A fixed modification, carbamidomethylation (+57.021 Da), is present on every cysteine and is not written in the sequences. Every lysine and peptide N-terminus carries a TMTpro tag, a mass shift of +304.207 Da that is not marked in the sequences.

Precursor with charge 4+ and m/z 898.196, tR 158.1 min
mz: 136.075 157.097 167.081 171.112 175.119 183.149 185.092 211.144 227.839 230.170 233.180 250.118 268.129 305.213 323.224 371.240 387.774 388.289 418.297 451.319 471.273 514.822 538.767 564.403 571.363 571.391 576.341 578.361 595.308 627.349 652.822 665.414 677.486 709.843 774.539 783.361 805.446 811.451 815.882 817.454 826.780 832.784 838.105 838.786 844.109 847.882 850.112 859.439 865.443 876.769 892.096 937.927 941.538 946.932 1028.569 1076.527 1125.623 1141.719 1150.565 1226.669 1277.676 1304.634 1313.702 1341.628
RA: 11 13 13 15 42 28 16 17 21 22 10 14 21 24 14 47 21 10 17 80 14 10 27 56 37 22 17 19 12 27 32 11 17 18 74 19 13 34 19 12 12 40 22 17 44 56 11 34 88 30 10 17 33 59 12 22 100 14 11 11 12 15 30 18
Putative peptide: RDPSSNDIN[Deamidated]GGM[Oxidation]EPTPSTVSTPSPSADLLGLR [90%]
PTMs: deamidation on N9 and oxidation on M12; Chemical formula: C143[13C]7H246N40[15N]2O57S; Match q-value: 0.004; Taxon: Homo sapiens; Precursor neutral mass: 3588.755 Da; Order not fixed by the main ion series: R1-D2, P3-D7, P14-T15, P16-V19, P24-D27, L28-L31
Peaks accounted for:
y1	175.119
tag ion	305.213
y9^2	471.273
b7^2	538.767
y5	571.391
b2	576.341
b8^2	595.308
b9^2	652.822
b11^2	709.843
b12^2	783.361
b13^2	847.882
b15-H2O^2	937.927
y9	941.538
b15^2	946.932
y10	1028.569
b7	1076.527
y11	1125.623
y12	1226.669
b9	1304.634
y13	1313.702

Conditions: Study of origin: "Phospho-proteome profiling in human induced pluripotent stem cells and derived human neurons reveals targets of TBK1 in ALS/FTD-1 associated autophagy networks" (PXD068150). The sample derives from Homo sapiens. Recorded for this sample: method: TMTpro 18-plex, Orbitrap HCD MS2. Protease: trypsin. Fragmentation: HCD.